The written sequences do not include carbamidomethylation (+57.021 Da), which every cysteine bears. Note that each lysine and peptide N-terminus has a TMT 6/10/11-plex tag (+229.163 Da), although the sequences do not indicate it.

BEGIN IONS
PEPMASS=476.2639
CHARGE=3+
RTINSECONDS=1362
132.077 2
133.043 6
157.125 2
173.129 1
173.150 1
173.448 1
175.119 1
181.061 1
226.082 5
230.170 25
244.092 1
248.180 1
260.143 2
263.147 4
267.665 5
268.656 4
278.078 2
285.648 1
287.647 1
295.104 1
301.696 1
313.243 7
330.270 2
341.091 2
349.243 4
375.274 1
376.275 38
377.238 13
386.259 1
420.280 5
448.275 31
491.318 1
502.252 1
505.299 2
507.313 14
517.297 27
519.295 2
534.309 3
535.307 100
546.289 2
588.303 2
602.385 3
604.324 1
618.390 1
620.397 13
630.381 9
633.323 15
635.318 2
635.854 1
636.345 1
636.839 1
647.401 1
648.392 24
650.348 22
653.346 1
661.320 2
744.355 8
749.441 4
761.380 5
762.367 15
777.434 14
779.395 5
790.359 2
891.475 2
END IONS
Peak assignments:
imm(C(cam)): 133.043
int. EN-18: 226.082
intact tag: 230.170
int. EN: 244.092
y2-17(2+): 260.143
y2(2+): 268.656
a1: 349.243
y1: 376.275
b1: 377.238
a2: 420.280
b2: 448.275
a3: 507.313
b3-18: 517.297
b3: 535.307
a4: 620.397
b4-18: 630.381
y3-17: 633.323
b4: 648.392
y3: 650.348
a5: 749.441
y4-18: 761.380
y4-17: 762.367
b5: 777.434
y4: 779.395
b6: 891.475
Peptide candidates:
- FASIENCK - 99%
Formula: C57[13C]8H105N13[15N]2O18S; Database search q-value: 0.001

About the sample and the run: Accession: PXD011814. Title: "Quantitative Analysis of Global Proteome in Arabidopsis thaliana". The origin of the sample is Arabidopsis thaliana. Experimental condition: material: seedling. Proteins were subjected to digestion with trypsin. The peptide ions were fragmented by HCD; the mass spectrometer was Q Exactive.